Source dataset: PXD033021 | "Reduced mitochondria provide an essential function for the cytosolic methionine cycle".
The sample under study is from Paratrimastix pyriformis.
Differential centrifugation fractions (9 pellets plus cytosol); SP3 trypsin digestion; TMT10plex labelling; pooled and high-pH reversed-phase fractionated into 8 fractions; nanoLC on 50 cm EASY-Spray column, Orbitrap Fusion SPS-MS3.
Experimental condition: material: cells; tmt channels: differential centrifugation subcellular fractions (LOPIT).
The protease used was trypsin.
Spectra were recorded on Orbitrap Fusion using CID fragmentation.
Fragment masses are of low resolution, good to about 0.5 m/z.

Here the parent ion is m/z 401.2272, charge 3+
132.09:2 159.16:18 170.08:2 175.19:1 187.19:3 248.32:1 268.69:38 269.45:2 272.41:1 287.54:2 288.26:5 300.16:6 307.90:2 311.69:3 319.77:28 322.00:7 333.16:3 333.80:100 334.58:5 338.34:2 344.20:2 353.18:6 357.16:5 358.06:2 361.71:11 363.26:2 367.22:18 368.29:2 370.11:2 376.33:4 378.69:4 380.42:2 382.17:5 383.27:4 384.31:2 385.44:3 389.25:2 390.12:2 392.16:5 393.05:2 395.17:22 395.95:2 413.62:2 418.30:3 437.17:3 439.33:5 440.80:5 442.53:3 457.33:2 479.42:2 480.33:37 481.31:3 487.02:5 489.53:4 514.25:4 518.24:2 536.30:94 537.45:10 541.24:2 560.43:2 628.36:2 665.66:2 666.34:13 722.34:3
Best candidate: [TMT6plex]-HIWPTYR [confident]
Modified residues: a TMT 6/10/11-plex tag on the N-terminus
Elemental formula: C55[13C]4H85N14[15N]O12
Mass error: -0.7 ppm
Explained intensity: 70%
Cleavages seen: 6 of 6
From protein: Transmembrane protein (PAPYR_7479, A0ABQ8UFN6)
Residues: 347-353
Precursor neutral mass: 1200.660 Da
Peak annotations: [(338.34, "y2"), (439.33, "y3"), (536.30, "y4"), (268.69, "y4^2"), (722.34, "y5"), (361.71, "y5^2"), (418.30, "y6^2"), (367.22, "b1"), (480.33, "b2"), (666.34, "b3"), (333.80, "b3^2"), (514.25, "b6^2"), (395.17, "p-18^3"), (159.16, "imm(W)"), (368.29, "b1+i"), (481.31, "b2+i"), (537.45, "y4+i")]